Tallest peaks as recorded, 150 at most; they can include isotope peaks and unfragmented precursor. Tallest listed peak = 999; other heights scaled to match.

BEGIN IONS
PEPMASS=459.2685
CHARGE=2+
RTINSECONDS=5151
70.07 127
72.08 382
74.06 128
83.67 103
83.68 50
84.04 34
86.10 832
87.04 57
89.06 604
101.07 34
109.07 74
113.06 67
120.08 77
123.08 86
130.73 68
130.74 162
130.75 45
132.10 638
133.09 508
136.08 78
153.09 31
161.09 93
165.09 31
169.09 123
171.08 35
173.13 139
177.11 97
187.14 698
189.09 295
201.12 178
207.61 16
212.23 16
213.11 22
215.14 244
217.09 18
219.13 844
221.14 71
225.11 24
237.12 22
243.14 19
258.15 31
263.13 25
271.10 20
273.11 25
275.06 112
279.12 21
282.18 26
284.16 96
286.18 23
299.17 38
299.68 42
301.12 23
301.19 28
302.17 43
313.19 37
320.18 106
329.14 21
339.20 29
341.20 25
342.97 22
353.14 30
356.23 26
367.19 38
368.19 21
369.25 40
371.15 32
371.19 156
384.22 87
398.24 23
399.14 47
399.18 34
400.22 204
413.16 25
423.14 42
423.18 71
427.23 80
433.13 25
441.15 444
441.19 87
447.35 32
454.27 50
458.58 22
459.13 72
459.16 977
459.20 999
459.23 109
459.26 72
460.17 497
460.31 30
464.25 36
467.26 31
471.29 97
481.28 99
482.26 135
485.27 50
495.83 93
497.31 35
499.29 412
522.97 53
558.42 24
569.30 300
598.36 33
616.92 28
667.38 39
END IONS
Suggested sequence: TLANVVTSL
Est. probability: 99%
Modified residues: none
Molecular formula: C40H72N10O14
Theoretical neutral mass: 916.5229 Da
Intensity explained: 41%
Backbone bonds with an ion: 7 of 8
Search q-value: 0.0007
Observed mass: 916.522 Da
Ions assigned: y(2) = 219.13, imm L/I = 86.10, a(2) = 187.14, y(1) = 132.10, b(5) = 499.29, imm V = 72.08, int. TS = 189.09, b(2) = 215.14, b(4) = 400.22, y(2)-H2O = 201.12, b(5)-NH3 = 482.26, a(1) = 74.06, y(3) = 320.18, b(5)-H2O = 481.28, a(5) = 471.29, int. TS-CO = 161.09, int. ANVV = 384.22, y(3)-H2O = 302.17, int. LAN = 299.17, int. NVV = 313.19, int. TS-H2O = 171.08, b(6) = 598.36, b(3) = 286.18, int. LANV = 398.24

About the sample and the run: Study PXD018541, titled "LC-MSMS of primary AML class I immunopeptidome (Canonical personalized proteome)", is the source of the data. Sampled organism(s): Homo sapiens. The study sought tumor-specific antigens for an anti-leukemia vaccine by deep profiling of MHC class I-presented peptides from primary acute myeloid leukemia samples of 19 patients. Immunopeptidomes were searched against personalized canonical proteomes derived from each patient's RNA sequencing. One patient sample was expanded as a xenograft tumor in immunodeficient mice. Experimental condition: material: leukemic blasts; clinical group: acute myeloid leukemia; extract: MHC class I peptides. Measurement was carried out with no protease digestion. Data were collected on Q Exactive HF.